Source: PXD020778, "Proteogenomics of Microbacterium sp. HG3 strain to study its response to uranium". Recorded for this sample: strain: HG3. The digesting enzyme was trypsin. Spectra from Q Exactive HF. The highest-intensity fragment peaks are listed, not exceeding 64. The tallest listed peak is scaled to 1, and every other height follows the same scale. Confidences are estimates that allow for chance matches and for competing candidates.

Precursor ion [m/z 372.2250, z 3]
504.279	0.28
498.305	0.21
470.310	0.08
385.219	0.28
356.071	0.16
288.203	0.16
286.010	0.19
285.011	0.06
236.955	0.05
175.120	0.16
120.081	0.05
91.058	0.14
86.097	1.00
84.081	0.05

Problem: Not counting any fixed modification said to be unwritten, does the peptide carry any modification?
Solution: No modifications to list.

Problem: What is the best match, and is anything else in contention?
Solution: RVELLSELR (99%)

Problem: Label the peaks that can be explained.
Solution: 86.097 imm. L/I | 120.081 b2-NH3 2+ | 175.120 y1 | 288.203 y2 | 385.219 b3 | 470.310 a4 | 498.305 b4 | 504.279 y4

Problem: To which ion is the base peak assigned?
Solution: The ion observed at m/z 86.097 is imm. L/I. It represents the immonium ion of leucine or isoleucine.

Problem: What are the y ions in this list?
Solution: y1, y2 and y4.

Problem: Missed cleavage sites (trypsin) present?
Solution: It contains 1, located after R1.